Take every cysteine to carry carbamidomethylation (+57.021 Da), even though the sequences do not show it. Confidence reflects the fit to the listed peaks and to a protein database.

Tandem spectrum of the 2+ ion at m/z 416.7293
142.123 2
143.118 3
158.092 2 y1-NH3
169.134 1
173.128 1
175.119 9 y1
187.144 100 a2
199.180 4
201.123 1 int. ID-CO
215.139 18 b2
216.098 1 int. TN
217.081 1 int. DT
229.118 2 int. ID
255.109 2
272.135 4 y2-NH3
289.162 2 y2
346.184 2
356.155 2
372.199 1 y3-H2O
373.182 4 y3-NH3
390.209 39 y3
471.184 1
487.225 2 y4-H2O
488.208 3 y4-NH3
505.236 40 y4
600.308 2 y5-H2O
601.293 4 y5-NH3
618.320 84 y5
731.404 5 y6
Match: TLIDTNR
Match confidence: almost certain
Competing matches: none in contention
Chemical formula: C34H61N11O13
Precursor error: -1.2 ppm
Share of listed intensity explained: 95%
From protein: Receptor tyrosine-protein kinase erbB-2 (ERBB2, P04626)
Position in protein: 182-188
Protein's organism: Homo sapiens
Observed mass: 831.444 Da
Order not shown by the fragments: none

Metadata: The biological source of the sample is Homo sapiens. The sample: material: ErbB2 immunoprecipitate, gel band. Cleaved with trypsin. MS/MS on Orbitrap Fusion, fragmentation by HCD.